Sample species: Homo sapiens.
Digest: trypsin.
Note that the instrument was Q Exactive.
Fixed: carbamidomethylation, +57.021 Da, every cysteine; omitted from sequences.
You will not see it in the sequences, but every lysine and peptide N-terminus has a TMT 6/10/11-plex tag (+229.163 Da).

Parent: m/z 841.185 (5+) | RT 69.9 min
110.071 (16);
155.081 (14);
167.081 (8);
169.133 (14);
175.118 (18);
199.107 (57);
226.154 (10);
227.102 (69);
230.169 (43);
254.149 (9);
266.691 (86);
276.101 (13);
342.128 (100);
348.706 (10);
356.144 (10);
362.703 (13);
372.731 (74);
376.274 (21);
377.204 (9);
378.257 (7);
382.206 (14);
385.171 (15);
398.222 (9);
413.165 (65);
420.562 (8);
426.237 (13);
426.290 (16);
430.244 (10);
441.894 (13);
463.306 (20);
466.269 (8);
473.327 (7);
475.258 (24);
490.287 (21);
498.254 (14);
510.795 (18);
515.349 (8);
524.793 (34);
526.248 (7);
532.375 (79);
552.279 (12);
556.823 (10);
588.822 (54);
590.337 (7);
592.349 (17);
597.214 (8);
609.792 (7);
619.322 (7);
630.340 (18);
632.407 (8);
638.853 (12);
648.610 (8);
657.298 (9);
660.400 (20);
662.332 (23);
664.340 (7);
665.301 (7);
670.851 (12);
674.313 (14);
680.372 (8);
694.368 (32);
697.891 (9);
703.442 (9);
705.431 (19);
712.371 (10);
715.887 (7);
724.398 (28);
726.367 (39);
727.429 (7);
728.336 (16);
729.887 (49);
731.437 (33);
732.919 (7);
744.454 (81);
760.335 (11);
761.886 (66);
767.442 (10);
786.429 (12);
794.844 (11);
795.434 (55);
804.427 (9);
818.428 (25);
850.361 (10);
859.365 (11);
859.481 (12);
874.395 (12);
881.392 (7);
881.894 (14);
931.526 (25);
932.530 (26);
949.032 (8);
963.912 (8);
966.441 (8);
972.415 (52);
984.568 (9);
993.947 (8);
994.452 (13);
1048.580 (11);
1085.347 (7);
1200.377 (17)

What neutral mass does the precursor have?
4200.889 Da, found by subtracting 1.00728 from the m/z and multiplying the difference by 5.

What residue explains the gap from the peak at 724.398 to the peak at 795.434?
A residue mass of 71.037, that of alanine (A), matches the observed gap of 71.036.

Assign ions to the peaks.
y1 +R (175.118), y2 +K (532.375), y2^2 (266.691), y4 +PD (744.454), y4^2 (372.731), y5 +D (859.481), y5^2 (430.244), y7^2 +ED (552.279), y8^2 +D (609.792), y9^2 +E (674.313), y11^2 +GD (760.335), b1 +M[Oxidation] (377.204), b2 +L (490.287), b4 +PH (724.398), b4^2 (362.703), b5 +A (795.434), b5^2 (398.222), b7^2 +PG (475.258), b8 +V (1048.580), b8^2 (524.793), b9^2 +Q (588.822), b10^2 +M[Oxidation] (662.332), b11^2 +Q (726.367), b12^2 +A (761.886), b13^2 +I (818.428), y2-NH3 (515.349), y4-NH3 (727.429), y9-H2O^2 (665.301), y12-H3PO4^2 (794.844), y13-H3PO4^2 (859.365), y15-H3PO4^2 (972.415), b2-CH4SO (426.290), b4-CH4SO (660.400), b5-CH4SO (731.437), a5 (767.442), internal PG (155.081), internal PE-CO (199.107), internal PE (227.102), internal PGV (254.149), internal QM[Oxidation] (276.101), internal PED (342.128), internal PEE (356.144), internal PGVQ (382.206), internal PEDA (413.165), internal PEDAI (526.248), internal PGVQM[Oxidation]Q (657.298), imm H (110.071), intact tag (230.169)

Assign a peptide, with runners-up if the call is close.
M[Oxidation]LPHAPGVQM[Oxidation]QAIPEDAIPEES[Phospho]GDEDEDDPDKR
Reliability: 0.99

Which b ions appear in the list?
b1, b2, b4, b5, b7, b8, b9, b10, b11, b12 and b13.

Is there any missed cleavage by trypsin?
1 skipped, after K32.

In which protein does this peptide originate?
Histone deacetylase 1 (HDAC1, Q13547), residues 372 to 404.